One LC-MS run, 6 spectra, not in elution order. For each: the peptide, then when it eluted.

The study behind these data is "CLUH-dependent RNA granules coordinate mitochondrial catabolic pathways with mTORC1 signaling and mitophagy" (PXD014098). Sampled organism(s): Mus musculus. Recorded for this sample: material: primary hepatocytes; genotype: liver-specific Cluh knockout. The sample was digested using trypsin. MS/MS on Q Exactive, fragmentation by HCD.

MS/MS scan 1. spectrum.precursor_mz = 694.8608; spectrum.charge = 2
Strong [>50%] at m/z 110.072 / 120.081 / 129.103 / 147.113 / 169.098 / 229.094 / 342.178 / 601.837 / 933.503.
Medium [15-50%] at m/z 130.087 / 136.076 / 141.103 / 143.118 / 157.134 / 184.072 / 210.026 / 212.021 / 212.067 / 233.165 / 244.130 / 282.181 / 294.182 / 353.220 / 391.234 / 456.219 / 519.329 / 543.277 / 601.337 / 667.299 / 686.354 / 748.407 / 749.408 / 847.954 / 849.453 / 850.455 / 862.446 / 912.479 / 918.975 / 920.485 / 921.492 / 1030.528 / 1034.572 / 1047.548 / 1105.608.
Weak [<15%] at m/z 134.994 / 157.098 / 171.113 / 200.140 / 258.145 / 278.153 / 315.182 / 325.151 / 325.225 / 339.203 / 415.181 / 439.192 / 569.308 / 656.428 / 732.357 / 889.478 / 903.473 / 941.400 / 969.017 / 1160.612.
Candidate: NNLNPMWKPFK
Chance of being right: 99%
Assigned peaks: 129.103 y1-18, 229.094 b2, 933.503 y7, 120.081 imm. F, 342.178 b3, 147.113 y1, 1047.548 y8, 391.234 y3, 130.087 y1-17, 543.277 int. PMWK, 456.219 b4, 212.067 b2-17, 1030.528 y8-17, 686.354 prec-17^2+, 519.329 y4, 294.182 y2, 439.192 b4-17, 415.181 int. PMW, 325.151 b3-17
Probably co-isolated: LAPALATGNTVVMK/2 at m/z 693.39, with 278.153 y2, 282.181 b3, 353.220 b4, 748.407 y7, 849.453 y8, 920.485 y9
RT: 108.1 min

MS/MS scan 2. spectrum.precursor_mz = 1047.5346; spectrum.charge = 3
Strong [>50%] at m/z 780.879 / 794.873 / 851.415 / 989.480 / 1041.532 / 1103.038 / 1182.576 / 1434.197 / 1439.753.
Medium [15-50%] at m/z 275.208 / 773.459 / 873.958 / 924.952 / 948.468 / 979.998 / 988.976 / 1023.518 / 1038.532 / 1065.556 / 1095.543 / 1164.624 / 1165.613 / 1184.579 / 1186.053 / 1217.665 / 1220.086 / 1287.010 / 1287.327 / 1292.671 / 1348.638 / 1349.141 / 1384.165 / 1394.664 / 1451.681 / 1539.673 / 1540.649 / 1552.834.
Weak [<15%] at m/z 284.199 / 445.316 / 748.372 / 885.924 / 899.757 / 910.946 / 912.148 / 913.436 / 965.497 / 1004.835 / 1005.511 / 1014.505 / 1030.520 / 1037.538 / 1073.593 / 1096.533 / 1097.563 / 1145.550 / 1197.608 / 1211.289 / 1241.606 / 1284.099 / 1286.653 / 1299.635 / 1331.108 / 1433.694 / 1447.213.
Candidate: (ac)-SYDRAITVFSPDGHLFQVEYAQEAVKK
Chance of being right: 90%
Assigned peaks: 851.415 b15^2+, 794.873 b14^2+, 1439.753 y12, 989.480 b17^2+ iso1, 1041.532 prec-18^3+, 1103.038 b19^2+, 1182.576 b10, 1095.543 b9, 1394.664 b12, 1184.579 b20^2+, 275.208 y2, 1038.532 b18^2+, 1065.556 y9, 1384.165 b24^2+, 988.976 b17^2+, 1292.671 y11, 873.958 y15^2+, 1451.681 b13, 948.468 b8, 1220.086 b21^2+, 1164.624 y10, 1349.141 b23^2+ iso1, 924.952 b16^2+, 1552.834 y13, 979.998 y17^2+, 773.459 y7, 1348.638 b23^2+, 1023.518 y18^2+, 1433.694 b25^2+, 1284.099 b22^2+, 445.316 y4, 1014.505 y18-18^2+, 748.372 b6
RT: 170.7 min

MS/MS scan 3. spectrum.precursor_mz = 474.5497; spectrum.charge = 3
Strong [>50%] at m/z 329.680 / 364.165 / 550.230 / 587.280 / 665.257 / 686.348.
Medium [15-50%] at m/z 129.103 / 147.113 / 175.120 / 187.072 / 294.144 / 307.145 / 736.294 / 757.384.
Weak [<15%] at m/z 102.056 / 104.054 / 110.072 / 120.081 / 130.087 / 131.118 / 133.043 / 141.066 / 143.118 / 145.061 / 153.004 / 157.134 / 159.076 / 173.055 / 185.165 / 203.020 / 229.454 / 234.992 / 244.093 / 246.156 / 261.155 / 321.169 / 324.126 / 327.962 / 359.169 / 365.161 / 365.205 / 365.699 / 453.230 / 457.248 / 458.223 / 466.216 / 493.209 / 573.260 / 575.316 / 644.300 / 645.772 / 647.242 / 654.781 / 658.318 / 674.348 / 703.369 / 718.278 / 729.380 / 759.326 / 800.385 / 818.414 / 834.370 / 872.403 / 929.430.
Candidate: LDRSDVADGEGC(cam)K
Chance of being right: 99%
Assigned peaks: 587.280 b5, 686.348 b6, 665.257 y6, 550.230 y5, 364.165 y3, 736.294 y7, 129.103 y1-18, 757.384 b7, 147.113 y1, 307.145 y2, 294.144 b5^2+, 187.072 int. AD, 654.781 y12^2+, 493.209 y4, 130.087 y1-17, 647.242 y6-18, 718.278 y7-18, 133.043 imm. C(cam), 102.056 imm. E, 159.076 int. AD-28, 359.169 int. DRS, 929.430 b9, 645.772 y12-18^2+, 173.055 int. DG, 324.126 y6-18^2+, 244.093 int. ADG, 145.061 int. DG-28
RT: 27.2 min

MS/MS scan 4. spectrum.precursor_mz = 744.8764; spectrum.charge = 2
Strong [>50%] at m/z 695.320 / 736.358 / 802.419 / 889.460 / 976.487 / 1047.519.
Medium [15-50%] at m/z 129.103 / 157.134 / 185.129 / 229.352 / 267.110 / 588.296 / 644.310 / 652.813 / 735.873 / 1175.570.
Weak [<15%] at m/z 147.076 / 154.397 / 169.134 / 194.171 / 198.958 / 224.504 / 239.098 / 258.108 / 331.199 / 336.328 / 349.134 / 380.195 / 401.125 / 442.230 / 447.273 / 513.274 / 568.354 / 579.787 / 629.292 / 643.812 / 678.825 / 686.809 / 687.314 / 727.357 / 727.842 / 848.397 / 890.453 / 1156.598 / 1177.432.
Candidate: ALEQASSPSGNGSRK
Chance of being right: 99%
Assigned peaks: 802.419 y8, 976.487 y10, 736.358 prec-17^2+, 889.460 y9, 1047.519 y11, 735.873 prec-18^2+, 185.129 b2, 652.813 y13^2+, 157.134 a2, 1175.570 y12, 588.296 y12^2+, 129.103 y1-18, 644.310 y13-17^2+, 442.230 b4, 447.273 y4, 579.787 y12-17^2+, 643.812 y13-18^2+, 513.274 b5, 258.108 int. EQ
RT: 15.7 min

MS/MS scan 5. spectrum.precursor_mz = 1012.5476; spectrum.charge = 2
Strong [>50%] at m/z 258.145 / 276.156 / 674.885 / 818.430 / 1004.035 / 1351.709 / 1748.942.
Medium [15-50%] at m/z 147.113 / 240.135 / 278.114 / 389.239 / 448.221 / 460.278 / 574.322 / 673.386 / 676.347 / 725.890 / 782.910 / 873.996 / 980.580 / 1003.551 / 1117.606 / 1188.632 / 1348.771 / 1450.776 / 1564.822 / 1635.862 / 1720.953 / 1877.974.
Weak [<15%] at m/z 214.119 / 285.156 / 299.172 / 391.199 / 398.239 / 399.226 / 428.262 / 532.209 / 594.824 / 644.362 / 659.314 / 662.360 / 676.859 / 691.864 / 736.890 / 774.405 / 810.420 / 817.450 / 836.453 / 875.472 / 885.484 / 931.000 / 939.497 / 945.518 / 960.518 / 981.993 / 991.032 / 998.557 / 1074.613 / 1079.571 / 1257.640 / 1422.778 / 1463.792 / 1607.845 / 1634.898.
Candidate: YNLGLDLRTAAYVNAIEK
Chance of being right: 99%
Assigned peaks: 818.430 b15^2+, 276.156 y2, 258.145 y2-18, 1748.942 b16, 674.885 y12^2+, 1004.035 prec-17^2+, 1351.709 b12, 1450.776 b13, 389.239 y3, 574.322 y5, 278.114 b2, 147.113 y1, 1635.862 b15, 1348.771 y12, 782.910 b14^2+, 1188.632 b11, 676.347 b12^2+, 1003.551 prec-18^2+, 460.278 y4, 1877.974 b17, 1564.822 b14, 725.890 b13^2+, 673.386 y6, 1117.606 b10, 1720.953 a16, 873.996 y16^2+, 448.221 b4, 836.453 y7, 391.199 b3, 774.405 b14-17^2+, 214.119 int. VN, 931.000 y17^2+, 285.156 int. NLG, 817.450 y15^2+, 1422.778 a13, 1079.571 y10, 299.172 int. NAI, 945.518 b8, 1463.792 y13, 399.226 int. LGLD, 960.518 y9-18, 939.497 b17^2+, 594.824 b11^2+, 659.314 b6-17, 398.239 int. NLGL
RT: 157.4 min

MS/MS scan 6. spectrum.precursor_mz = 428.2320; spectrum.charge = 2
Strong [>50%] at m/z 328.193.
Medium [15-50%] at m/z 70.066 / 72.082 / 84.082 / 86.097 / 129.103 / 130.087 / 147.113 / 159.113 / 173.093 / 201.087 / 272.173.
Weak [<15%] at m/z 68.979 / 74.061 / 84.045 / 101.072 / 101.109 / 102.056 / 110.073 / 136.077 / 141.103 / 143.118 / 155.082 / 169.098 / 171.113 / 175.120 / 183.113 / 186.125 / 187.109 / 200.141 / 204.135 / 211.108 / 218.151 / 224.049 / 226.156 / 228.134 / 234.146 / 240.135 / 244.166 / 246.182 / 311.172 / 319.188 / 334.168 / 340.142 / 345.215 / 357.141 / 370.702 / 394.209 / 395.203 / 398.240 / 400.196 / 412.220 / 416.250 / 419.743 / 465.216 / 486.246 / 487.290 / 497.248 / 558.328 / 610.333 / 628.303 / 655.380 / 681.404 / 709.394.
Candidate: AEPAAATPK
Chance of being right: 99%
Assigned peaks: 328.193 y7^2+, 173.093 a2, 70.066 imm. P, 201.087 b2, 147.113 y1, 129.103 y1-18, 84.082 imm. K-17, 130.087 y1-17, 102.056 imm. E, 169.098 int. PA, 244.166 y2, 141.103 int. PA-28, 319.188 y7-18^2+, 655.380 y7, 412.220 int. PAAAT, 487.290 y5, 558.328 y6, 240.135 int. PAA, 84.045 imm. E-18, 311.172 int. PAAA, 345.215 y3, 74.061 imm. T, 398.240 y4-18, 226.156 y2-18, 101.109 imm. K, 416.250 y4
RT: 18.3 min